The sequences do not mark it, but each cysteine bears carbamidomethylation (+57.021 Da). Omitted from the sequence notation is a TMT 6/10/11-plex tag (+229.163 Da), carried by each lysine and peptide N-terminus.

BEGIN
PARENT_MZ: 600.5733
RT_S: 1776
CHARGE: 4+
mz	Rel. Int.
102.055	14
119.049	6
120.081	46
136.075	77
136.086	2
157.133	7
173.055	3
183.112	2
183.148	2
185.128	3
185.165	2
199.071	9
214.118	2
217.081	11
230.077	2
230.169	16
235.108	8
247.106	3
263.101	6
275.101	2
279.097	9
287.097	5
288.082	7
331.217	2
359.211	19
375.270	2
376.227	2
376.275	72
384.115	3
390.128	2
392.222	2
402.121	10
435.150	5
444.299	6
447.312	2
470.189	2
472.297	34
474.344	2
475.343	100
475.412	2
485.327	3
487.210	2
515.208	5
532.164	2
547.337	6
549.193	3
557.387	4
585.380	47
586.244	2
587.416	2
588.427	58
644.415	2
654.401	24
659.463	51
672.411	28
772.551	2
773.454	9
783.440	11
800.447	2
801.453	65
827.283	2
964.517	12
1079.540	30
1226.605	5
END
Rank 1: ELLSEYDFDGDNIAIVK
Confidence: very strong
Lower-ranked matches: none
PTMs: only the fixed ones
Share of listed intensity explained: 92%
Backbone bonds with an ion: 13 of 16
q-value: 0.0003
Observed mass: 2398.264 Da
Order taken from the database: D9-N12
Peak labels:
E immonium: 102.055
F immonium: 120.081
Y immonium: 136.075
internal IA-CO: 157.133
internal DG: 173.055
internal IA: 185.128
internal SE-H2O: 199.071
internal SE: 217.081
internal DN: 230.077
tag ion: 230.169
internal DF-CO: 235.108
internal DF: 263.101
internal YD: 279.097
internal GDN: 287.097
internal DGD: 288.082
a1: 331.217
b1: 359.211
y1: 376.275
internal DGDN: 402.121
internal DFDG: 435.150
a2: 444.299
b2: 472.297
y2: 475.343
a3: 557.387
b3: 585.380
y3: 588.427
a4: 644.415
b4-H2O: 654.401
y4: 659.463
b4: 672.411
y5: 772.551
a5: 773.454
b5-H2O: 783.440
b5: 801.453
b6: 964.517
b7: 1079.540
b8: 1226.605

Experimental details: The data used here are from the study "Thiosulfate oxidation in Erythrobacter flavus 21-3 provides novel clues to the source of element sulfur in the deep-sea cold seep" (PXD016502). In terms of species, the sample is from Qipengyuania flava. Recorded for this sample: strain: 21-3; genome: CP032228; material: cells; genotype: wild type; medium: 2216E marine broth in artificial seawater. The digestion used trypsin. Mass spectrometer: Q Exactive Plus. Fragmentation method: HCD.